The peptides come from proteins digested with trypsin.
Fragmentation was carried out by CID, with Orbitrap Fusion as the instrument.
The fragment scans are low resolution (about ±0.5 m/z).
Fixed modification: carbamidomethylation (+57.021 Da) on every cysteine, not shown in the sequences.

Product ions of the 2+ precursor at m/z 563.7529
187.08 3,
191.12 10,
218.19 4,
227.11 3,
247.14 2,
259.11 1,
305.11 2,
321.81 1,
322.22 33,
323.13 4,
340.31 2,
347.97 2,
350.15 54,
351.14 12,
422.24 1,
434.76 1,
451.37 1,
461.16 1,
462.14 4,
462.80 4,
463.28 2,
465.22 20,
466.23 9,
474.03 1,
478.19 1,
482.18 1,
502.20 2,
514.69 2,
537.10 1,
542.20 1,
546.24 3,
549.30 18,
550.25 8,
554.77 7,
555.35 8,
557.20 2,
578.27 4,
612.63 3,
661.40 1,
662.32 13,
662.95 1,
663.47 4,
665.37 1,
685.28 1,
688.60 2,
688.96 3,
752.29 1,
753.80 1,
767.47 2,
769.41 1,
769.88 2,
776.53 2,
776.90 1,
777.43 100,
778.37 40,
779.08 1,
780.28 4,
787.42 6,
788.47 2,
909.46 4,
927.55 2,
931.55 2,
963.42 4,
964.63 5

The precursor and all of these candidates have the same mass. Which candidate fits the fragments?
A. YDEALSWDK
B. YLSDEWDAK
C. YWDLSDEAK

YWDLSDEAK, listed as C. Ion types: b and y; matched: 2 for A, 4 for B and 13 for C.

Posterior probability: 0.99
Assignments: 218.19 y2, 322.22 a2, 350.15 b2, 351.14 b2 M+1, 462.14 y4, 465.22 b3, 549.30 y5, 554.77 parent-H2O++, 578.27 b4, 662.32 y6, 777.43 y7, 778.37 y7 M+1, 780.28 b6, 909.46 b7, 963.42 y8